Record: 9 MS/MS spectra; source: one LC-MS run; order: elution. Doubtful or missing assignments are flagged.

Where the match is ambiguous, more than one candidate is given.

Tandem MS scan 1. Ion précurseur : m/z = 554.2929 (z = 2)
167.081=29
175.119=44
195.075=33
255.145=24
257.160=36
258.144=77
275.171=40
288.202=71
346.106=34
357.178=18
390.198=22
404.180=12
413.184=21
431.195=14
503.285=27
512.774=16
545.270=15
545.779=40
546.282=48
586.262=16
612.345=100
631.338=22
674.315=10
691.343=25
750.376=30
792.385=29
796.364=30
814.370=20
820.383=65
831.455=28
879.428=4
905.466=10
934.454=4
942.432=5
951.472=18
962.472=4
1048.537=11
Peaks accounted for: 175.119 [y1 +R], 288.202 [y2 +I], 546.282 [y4 +EE], 951.472 [y7 +LYE], 691.343 [b5], 820.383 [b6 +E], 934.454 [y7-NH3], 545.270 [b4-NH3], 674.315 [b5-NH3], 792.385 [a6], 545.779 [p-NH3++]
What it could be:
* RLYEEEIR | highly likely, 85%
* anything else | less likely, 15%

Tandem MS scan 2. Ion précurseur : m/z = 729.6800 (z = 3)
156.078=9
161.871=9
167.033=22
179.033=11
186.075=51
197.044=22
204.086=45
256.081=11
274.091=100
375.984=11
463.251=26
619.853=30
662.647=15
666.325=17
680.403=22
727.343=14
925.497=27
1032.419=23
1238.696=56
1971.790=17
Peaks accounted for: no assignments
What it could be: no peptide assigned

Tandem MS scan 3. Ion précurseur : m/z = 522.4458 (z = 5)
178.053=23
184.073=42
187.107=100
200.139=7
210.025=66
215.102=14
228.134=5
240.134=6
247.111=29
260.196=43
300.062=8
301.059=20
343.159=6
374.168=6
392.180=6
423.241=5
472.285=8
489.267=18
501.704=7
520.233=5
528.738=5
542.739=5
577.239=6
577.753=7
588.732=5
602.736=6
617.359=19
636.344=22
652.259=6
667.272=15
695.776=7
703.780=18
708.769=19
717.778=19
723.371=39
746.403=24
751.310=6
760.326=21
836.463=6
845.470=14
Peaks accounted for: no assignments
What it could be: unknown

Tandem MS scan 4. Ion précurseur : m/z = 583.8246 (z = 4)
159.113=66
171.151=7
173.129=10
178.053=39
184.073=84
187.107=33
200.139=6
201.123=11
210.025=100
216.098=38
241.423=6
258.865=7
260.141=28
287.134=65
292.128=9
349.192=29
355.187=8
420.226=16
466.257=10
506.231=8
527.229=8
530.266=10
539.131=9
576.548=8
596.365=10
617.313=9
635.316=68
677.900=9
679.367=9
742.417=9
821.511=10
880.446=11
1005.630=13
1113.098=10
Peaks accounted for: no assignments
What it could be: no confident match

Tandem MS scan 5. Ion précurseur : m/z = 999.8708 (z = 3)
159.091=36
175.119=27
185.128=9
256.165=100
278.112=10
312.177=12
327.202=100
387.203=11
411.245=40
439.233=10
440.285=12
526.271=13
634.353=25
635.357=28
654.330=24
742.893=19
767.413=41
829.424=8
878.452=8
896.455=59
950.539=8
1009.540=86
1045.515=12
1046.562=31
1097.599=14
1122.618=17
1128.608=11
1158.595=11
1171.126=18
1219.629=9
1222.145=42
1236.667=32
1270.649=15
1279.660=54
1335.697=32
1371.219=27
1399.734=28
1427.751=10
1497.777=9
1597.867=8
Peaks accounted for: no assignments
What it could be: unknown

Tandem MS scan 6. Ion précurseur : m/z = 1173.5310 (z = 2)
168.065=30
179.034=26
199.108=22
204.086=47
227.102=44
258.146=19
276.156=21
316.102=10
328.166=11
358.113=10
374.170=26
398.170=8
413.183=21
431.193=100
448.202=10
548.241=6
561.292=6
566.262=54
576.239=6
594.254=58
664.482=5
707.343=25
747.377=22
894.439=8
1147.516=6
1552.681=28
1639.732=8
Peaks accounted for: no assignments
What it could be: no confident match

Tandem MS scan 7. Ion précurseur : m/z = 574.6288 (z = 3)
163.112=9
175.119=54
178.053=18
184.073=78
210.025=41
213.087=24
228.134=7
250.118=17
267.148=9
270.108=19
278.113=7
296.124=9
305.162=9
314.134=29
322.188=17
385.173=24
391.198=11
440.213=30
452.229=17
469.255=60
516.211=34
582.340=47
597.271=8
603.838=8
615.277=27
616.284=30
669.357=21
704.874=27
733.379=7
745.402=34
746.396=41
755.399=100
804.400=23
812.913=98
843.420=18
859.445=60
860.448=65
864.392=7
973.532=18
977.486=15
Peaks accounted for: no assignments
What it could be: unidentified

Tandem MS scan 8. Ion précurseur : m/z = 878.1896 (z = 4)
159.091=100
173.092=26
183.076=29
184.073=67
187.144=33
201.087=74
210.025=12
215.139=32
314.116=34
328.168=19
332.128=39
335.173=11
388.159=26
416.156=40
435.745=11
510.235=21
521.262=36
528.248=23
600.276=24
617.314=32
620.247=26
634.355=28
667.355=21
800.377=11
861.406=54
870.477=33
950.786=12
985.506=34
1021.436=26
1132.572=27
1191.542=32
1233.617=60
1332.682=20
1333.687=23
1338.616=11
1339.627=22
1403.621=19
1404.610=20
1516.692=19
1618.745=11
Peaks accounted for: no assignments
What it could be: none found

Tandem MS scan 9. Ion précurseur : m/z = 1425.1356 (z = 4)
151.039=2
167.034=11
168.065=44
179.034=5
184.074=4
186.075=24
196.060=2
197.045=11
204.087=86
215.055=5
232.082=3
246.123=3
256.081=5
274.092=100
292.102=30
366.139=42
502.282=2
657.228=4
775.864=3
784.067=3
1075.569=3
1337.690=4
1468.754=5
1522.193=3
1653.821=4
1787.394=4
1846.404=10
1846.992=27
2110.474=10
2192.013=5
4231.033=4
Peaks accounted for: no assignments
What it could be: not identified

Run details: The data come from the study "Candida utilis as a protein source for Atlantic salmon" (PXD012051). The sample was sourced from Salmo salar. The proteins had been digested by trypsin. The spectra were recorded on Q Exactive.